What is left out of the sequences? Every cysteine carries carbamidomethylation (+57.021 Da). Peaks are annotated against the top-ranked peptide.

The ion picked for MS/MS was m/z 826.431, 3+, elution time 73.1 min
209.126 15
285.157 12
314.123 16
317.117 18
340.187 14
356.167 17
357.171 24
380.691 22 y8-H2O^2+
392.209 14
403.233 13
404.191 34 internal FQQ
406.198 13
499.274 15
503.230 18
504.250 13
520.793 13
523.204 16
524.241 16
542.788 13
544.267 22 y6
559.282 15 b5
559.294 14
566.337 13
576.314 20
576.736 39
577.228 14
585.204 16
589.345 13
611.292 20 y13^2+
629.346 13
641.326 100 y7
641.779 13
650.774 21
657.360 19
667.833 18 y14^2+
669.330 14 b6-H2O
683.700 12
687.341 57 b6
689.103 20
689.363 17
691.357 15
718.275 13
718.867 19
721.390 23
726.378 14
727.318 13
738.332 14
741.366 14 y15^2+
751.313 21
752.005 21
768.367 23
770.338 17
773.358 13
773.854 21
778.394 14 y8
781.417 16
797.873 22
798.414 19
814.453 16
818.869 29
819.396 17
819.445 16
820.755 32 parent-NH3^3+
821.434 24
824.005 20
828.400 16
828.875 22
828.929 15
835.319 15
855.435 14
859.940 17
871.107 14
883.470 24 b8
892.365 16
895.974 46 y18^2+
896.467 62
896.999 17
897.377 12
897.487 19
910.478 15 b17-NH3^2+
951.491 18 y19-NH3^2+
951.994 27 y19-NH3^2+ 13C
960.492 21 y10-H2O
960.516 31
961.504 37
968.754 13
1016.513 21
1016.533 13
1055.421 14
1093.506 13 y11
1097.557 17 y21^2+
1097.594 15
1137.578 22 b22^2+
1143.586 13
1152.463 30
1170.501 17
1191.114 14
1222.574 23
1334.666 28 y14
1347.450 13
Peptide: PSVFQQPVIFLGADVTHPPAGDGK [0.85]
Modifications: none | Theoretical neutral mass: 2476.2751 Da | Share of listed intensity explained: 30% | Backbone bonds with an ion: 12 of 23 | Observed mass: 2476.271 Da | Order not fixed by the main ion series: P1-V3, F4-Q5, P7-V8, G12-A13, D14-T16, P19-D22, G23-K24

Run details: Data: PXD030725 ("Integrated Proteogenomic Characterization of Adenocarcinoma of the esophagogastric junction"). The specimen is from Homo sapiens. Experimental condition: material: esophagogastric junction tissue. Enzyme: trypsin. The measurements were made on autoflex.